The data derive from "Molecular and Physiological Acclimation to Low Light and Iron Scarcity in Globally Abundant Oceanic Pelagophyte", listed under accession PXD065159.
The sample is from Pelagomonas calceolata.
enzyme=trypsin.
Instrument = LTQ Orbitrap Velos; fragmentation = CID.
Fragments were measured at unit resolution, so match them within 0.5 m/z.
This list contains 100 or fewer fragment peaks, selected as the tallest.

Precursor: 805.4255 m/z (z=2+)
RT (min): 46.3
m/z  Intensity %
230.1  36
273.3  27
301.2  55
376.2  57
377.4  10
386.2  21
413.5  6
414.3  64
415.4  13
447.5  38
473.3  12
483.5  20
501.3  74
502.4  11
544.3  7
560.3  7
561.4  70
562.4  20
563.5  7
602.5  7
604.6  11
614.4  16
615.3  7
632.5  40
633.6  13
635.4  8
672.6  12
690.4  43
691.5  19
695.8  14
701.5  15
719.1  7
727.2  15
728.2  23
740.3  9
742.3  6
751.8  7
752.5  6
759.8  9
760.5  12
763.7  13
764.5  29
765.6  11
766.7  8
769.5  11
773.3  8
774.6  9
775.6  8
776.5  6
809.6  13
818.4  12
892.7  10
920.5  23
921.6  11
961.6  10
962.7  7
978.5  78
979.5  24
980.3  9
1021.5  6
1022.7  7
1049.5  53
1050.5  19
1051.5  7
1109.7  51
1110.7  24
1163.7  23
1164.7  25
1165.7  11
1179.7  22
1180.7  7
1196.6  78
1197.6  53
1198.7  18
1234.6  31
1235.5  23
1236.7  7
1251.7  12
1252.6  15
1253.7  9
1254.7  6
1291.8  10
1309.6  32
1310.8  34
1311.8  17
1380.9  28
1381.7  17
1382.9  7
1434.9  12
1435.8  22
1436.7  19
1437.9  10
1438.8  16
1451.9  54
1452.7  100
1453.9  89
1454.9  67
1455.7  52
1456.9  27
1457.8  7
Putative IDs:
- (+229.16)-ALSMC(+57.02)QENAK(+229.16): very strong
Modified residues: a TMT 6/10/11-plex tag on the N-terminus, carbamidomethylation on C5 and a TMT 6/10/11-plex tag on K10 | Molecular formula: C61[13C]8H118N16[15N]2O21S2 | Monoisotopic mass: 1608.8369 Da | Error: -0.3 ppm | Share of listed intensity explained: 49% | Bonds covered: 9 of 9 | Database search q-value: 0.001 | Protein: CHCH domain-containing protein (PCAL00307_LOCUS15059, A0A7S3ZZZ5) | Organism: Pelagomonas calceolata | Neutral mass: 1608.836 Da
Identified fragments: y6 (978.5) | y8 (1196.6) | b3 (501.3) | y3 (561.4) | b2 (414.3) | y1 (376.2) | b1 (301.2) | y8 isotope (1197.6) | b7 (1049.5) | y7 (1109.7) | y4 (690.4) | b4 (632.5) | y2 (447.5) | y9 (1309.6) | b9 (1234.6) | a1 (273.3) | y6 isotope (979.5) | y7 isotope (1110.7) | b6 (920.5) | b9 isotope (1235.5) | y3 isotope (562.4) | y4 isotope (691.5) | b7 isotope (1050.5) | b4-H2O (614.4) | b2 isotope (415.4) | b4 isotope (633.6) | y5 (818.4) | a3 (473.3) | b3 isotope (502.4) | b6 isotope (921.6) | y1 isotope (377.4) | y3-NH3 (544.3) | a7 (1021.5)